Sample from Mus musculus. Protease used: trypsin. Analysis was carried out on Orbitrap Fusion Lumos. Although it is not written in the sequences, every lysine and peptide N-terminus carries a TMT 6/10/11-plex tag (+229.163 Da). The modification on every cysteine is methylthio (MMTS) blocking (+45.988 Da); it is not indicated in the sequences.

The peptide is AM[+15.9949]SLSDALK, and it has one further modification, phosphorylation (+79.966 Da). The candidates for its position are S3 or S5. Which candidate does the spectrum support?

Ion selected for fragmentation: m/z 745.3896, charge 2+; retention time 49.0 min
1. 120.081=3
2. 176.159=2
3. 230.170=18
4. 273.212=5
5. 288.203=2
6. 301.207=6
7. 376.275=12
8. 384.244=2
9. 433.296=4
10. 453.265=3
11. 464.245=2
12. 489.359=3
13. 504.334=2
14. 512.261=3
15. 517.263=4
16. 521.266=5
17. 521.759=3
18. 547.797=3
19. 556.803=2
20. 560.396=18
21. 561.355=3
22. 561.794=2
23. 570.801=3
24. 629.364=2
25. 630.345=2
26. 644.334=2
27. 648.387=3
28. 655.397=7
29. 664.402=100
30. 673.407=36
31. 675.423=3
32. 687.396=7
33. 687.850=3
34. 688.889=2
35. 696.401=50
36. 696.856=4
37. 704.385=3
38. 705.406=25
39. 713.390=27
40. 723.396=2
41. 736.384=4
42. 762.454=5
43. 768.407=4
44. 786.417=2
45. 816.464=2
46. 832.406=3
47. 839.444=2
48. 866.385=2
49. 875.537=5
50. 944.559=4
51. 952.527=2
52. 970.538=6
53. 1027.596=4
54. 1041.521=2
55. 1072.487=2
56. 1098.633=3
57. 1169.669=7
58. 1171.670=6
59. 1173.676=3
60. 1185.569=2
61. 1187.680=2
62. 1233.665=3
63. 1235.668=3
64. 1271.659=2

The assignment to S3 agrees with y5 at 762.454 and y6 at 875.537, while the assignment to S5 does not. Result: site S3, AM[+15.9949]S[+79.9663]LSDALK.

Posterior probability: 99%
Assigned peaks:
| m/z | ion |
|---|---|
| 230.170 | tag ion |
| 273.212 | a1 |
| 301.207 | b1 |
| 376.275 | y1 |
| 384.244 | b2-64 |
| 489.359 | y2 |
| 517.263 | b3-98 |
| 560.396 | y3 |
| 630.345 | b4-98 |
| 675.423 | y4 |
| 696.401 | precursor-98(2+) |
| 713.390 | precursor-64(2+) |
| 736.384 | precursor-18(2+) |
| 762.454 | y5 |
| 832.406 | b6-98 |
| 866.385 | b6-64 |
| 875.537 | y6 |
| 944.559 | y7-98 |